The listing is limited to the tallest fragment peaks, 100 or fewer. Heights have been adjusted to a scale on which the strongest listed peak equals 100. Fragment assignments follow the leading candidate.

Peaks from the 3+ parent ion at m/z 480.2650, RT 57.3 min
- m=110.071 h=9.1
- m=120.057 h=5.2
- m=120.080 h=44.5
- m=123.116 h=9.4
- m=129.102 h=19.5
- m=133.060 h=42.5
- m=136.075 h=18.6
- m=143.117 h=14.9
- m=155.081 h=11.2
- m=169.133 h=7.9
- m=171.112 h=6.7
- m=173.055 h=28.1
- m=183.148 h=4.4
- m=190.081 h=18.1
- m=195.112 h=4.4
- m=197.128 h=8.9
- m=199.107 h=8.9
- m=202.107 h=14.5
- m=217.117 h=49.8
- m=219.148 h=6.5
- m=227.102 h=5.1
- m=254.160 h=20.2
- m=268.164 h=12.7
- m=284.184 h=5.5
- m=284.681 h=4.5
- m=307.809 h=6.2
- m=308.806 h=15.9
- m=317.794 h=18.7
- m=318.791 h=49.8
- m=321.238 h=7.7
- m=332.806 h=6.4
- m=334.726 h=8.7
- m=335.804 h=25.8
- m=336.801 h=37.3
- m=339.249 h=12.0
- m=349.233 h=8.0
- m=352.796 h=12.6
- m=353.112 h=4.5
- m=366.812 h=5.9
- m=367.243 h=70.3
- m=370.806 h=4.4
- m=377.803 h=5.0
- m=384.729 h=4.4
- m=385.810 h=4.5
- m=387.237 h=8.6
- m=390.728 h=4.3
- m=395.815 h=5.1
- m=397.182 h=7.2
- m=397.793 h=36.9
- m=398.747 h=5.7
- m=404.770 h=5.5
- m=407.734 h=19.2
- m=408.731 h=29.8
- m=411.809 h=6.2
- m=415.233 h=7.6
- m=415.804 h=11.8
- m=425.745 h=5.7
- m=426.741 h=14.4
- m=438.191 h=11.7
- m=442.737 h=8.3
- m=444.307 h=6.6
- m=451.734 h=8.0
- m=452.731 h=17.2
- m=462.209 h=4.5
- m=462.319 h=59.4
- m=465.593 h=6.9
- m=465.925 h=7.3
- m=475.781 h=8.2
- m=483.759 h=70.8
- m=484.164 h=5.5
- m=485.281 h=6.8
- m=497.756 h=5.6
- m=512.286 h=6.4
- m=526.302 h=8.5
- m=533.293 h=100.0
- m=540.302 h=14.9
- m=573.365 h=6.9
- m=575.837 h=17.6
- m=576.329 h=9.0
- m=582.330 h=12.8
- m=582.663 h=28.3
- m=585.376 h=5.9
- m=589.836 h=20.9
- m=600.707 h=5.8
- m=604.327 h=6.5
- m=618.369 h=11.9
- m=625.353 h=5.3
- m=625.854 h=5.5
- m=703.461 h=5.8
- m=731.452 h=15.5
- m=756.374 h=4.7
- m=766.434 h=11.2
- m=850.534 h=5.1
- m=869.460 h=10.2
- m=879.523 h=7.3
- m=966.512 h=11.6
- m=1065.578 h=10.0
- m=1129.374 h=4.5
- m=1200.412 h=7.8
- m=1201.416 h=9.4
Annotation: 133.060 is y(1) +N, 190.081 is y(2) +G, 966.512 is y(9), 483.759 is y(9) 2+, 197.128 is b(2) +VP, 766.434 is b(6), 879.523 is b(7) +I, 475.781 is b(8) 2+ +A, 1065.578 is b(9) +D, 533.293 is b(9) 2+, 589.836 is b(10) 2+ +L, 625.353 is b(11) 2+ +A, 173.055 is y(2)-NH3, 169.133 is a(2), 110.071 is H immonium, 136.075 is Y immonium, 625.854 is b(11) 2+ 13C
Putative peptide: VPLYRHIADLAGN, 98%
Modifications: none | Calculated mass: 1437.7728 Da | Explained intensity: 26% | Cleavages seen: 9 of 12 | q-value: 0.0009 | Precursor neutral mass: 1437.773 Da

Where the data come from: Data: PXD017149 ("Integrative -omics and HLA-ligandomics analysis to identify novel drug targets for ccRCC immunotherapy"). Sample from Homo sapiens. Experimental condition: material: tumor tissue; clinical group: clear cell renal cell carcinoma; extract: HLA class II peptides (Tü39 and L243 immunoprecipitation). Digestion enzyme: none used. Note that the data were acquired on LTQ Orbitrap with HCD fragmentation.